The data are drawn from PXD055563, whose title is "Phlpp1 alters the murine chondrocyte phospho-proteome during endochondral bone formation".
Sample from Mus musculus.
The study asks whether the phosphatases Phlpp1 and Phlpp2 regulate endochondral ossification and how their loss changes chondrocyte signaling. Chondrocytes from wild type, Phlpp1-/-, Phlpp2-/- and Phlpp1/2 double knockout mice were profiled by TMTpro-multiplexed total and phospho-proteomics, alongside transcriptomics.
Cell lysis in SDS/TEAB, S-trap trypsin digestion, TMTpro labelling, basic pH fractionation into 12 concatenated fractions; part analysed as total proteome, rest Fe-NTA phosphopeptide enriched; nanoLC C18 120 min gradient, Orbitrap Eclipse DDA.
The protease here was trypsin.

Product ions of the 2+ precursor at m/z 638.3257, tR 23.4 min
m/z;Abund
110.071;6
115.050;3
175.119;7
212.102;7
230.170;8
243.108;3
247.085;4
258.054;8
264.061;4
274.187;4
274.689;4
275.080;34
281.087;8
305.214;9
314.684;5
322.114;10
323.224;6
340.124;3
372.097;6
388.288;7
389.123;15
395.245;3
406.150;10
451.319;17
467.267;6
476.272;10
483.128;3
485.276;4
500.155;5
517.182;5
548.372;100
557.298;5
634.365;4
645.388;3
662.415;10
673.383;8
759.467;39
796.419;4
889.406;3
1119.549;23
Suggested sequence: NC(cam)NQPNPK(tmtpro)
Probability: 0.99
Chemical formula: C46[13C]7H87N15[15N]2O17S | Precursor error: +0.5 ppm | Taxon: Mus musculus | Measured neutral mass: 1274.637 Da
Peak annotations:
451.319: y1
548.372: y2
662.415: y3
759.467: y4
275.080: b2
389.123: b3
517.182: b4
645.388: y3-NH3
258.054: b2-NH3
372.097: b3-NH3
500.155: b4-NH3
247.085: a2
212.102: internal PN
243.108: internal NQ
305.214: cleaved tag